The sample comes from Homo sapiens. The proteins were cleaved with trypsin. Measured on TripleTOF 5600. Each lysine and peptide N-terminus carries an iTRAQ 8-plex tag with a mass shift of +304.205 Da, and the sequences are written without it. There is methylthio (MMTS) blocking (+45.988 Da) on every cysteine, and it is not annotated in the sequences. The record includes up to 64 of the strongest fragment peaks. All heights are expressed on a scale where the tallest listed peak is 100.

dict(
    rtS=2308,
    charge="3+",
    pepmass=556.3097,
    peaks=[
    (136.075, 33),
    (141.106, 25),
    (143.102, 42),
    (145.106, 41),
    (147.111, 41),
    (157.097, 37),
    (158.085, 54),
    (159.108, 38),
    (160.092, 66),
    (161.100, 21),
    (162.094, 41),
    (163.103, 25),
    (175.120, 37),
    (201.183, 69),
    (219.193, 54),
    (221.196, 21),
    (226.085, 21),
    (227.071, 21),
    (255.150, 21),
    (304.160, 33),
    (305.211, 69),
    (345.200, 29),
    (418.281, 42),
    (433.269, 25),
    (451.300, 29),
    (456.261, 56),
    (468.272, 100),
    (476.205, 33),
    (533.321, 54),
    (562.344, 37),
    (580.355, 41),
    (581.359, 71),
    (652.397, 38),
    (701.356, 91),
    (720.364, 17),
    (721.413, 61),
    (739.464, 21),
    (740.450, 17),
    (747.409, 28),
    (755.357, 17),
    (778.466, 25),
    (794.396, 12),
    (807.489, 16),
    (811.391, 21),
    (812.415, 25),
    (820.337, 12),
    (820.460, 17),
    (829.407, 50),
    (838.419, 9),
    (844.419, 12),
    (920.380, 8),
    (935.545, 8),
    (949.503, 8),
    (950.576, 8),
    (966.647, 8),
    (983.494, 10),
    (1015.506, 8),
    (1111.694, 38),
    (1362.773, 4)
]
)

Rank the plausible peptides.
{"YIASVQGSTPSPR": "99%"}

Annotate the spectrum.
mz,ion
175.120,y1
456.261,y4
701.356,y7
829.407,y8
1015.506,y10
468.272,b1
581.359,b2
652.397,b3
255.150,y2-NH3
811.391,y8-H2O
721.413,b4-H2O
136.075,immonium Y
305.211,cleaved tag

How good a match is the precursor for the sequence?
The theoretical m/z is 556.3070, which gives an error of +4.8 ppm.

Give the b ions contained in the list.
b1, b2 and b3.

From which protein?
E3 SUMO-protein ligase RanBP2 (RANBP2, P49792), residues 11 to 23.